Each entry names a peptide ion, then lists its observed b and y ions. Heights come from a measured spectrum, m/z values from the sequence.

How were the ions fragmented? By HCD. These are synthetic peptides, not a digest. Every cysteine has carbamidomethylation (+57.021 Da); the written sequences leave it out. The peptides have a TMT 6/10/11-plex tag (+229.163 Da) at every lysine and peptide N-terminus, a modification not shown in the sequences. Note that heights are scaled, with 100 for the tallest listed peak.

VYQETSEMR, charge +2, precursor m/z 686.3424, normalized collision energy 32
- 175.119 ... 42 [y1]
- 306.159 ... 100 [y2]
- 329.239 ... 53 [b1]
- 435.202 ... 2 [y3]
- 492.302 ... 20 [b2]
- 522.234 ... 5 [y4]
- 620.361 ... 19 [b3]
- 623.282 ... 29 [y5]
- 749.403 ... 35 [b4]
- 752.324 ... 11 [y6]
- 850.451 ... 19 [b5]
- 880.383 ... 15 [y7]
- 937.483 ... 19 [b6]
- 1043.446 ... 67 [y8]
- 1066.525 ... 70 [b7]
- 1197.566 ... 18 [b8]

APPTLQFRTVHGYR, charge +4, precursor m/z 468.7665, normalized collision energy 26
- 175.119 ... 18 [y1]
- 266.635 ... 18 [y4^2]
- 301.207 ... 50 [b1]
- 388.540 ... 5 [y9^3]
- 395.204 ... 27 [y3]
- 398.260 ... 18 [b2]
- 426.235 ... 14 [y10^3]
- 493.287 ... 9 [b11^3]
- 518.278 ... 41 [y8^2]
- 532.263 ... 9 [y4]
- 582.307 ... 100 [y9^2]
- 596.361 ... 36 [b4]
- 621.364 ... 9 [b9^2]
- 638.849 ... 55 [y10^2]
- 670.898 ... 23 [b10^2]
- 689.373 ... 23 [y11^2]
- 709.445 ... 9 [b5]
- 737.899 ... 5 [y12^2]

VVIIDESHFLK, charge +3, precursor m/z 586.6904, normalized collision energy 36
- 329.239 ... 15 [b1]
- 376.276 ... 46 [y1]
- 387.247 ... 25 [y4^2]
- 428.307 ... 26 [b2]
- 430.763 ... 7 [y5^2]
- 489.360 ... 90 [y2]
- 495.285 ... 5 [y6^2]
- 541.391 ... 41 [b3]
- 561.821 ... 20 [b8^2]
- 609.340 ... 1 [y8^2]
- 635.356 ... 9 [b9^2]
- 636.428 ... 100 [y3]
- 654.475 ... 21 [b4]
- 665.882 ... 3 [y9^2]
- 691.898 ... 3 [b10^2]
- 715.416 ... 3 [y10^2]
- 769.502 ... 53 [b5]
- 773.487 ... 11 [y4]
- 860.519 ... 4 [y5]
- 898.545 ... 34 [b6]
- 985.577 ... 50 [b7]
- 989.562 ... 3 [y6]
- 1104.589 ... 4 [y7]
- 1217.673 ... 4 [y8]

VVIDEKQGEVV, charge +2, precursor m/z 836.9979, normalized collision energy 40
- 329.239 ... 100 [b1]
- 428.307 ... 73 [b2]
- 541.391 ... 22 [b3]
- 571.863 ... 10 [b6^2]
- 635.892 ... 11 [b7^2]
- 656.418 ... 57 [b4]
- 664.403 ... 11 [b8^2]
- 728.924 ... 28 [b9^2]
- 778.458 ... 5 [b10^2]
- 785.461 ... 19 [b5]
- 888.535 ... 12 [y6]
- 1017.578 ... 20 [y7]
- 1132.605 ... 12 [y8]
- 1245.689 ... 7 [y9]
- 1344.757 ... 9 [y10]

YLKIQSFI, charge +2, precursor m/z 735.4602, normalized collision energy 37
- 279.170 ... 6 [y2]
- 393.234 ... 35 [b1]
- 488.833 ... 35 [b4^2]
- 494.261 ... 3 [y4]
- 506.318 ... 21 [b2]
- 552.863 ... 100 [b5^2]
- 596.379 ... 76 [b6^2]
- 669.913 ... 31 [b7^2]
- 863.576 ... 10 [b3]
- 964.603 ... 12 [y6]
- 976.660 ... 6 [b4]
- 1077.687 ... 16 [y7]
- 1104.718 ... 4 [b5]

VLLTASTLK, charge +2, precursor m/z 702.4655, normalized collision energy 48
- 329.239 ... 100 [b1]
- 376.276 ... 35 [y1]
- 442.323 ... 59 [b2]
- 489.360 ... 12 [y2]
- 555.407 ... 21 [b3]
- 590.407 ... 6 [y3]
- 656.454 ... 12 [b4]
- 677.440 ... 8 [y4]
- 727.492 ... 5 [b5]
- 748.477 ... 5 [y5]
- 814.524 ... 3 [b6]
- 849.524 ... 4 [y6]
- 962.608 ... 3 [y7]
- 1075.692 ... 1 [y8]

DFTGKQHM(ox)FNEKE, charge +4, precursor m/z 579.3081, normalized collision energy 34
- 148.060 ... 2 [y1]
- 345.197 ... 6 [b1]
- 374.706 ... 1 [y4^2]
- 424.908 ... 46 [b7^3]
- 448.240 ... 1 [y5^2]
- 473.920 ... 26 [b8^3]
- 504.300 ... 29 [b5^2]
- 505.318 ... 22 [y2]
- 521.757 ... 1 [y6^2]
- 522.943 ... 4 [b9^3]
- 560.957 ... 5 [b10^3]
- 568.329 ... 100 [b6^2]
- 590.287 ... 1 [y7^2]
- 593.313 ... 2 [b3]
- 603.971 ... 2 [b11^3]
- 634.361 ... 13 [y3]
- 636.859 ... 27 [b7^2]
- 710.376 ... 1 [b8^2]
- 748.404 ... 18 [y4]
- 895.472 ... 14 [y5]
- 1042.508 ... 1 [y6]

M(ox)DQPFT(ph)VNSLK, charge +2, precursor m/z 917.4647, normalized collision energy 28
- 376.276 ... 97 [y1]
- 377.206 ... 23 [b1]
- 489.360 ... 24 [y2]
- 492.233 ... 100 [b2]
- 576.392 ... 19 [y3]
- 620.291 ... 94 [b3]
- 690.435 ... 67 [y4]
- 789.503 ... 98 [y5]
- 864.412 ... 25 [b5]
- 1214.638 ... 40 [y8]

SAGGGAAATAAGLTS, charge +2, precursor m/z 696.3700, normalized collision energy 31
- 207.098 ... 52 [y2]
- 388.239 ... 5 [b2]
- 445.261 ... 5 [b3]
- 448.240 ... 5 [y5]
- 502.282 ... 10 [b4]
- 559.304 ... 10 [b5]
- 630.341 ... 57 [b6]
- 701.378 ... 76 [b7]
- 772.415 ... 100 [b8]
- 873.463 ... 57 [b9]
- 944.500 ... 48 [b10]
- 1015.537 ... 52 [b11]
- 1072.558 ... 76 [b12]
- 1185.642 ... 14 [b13]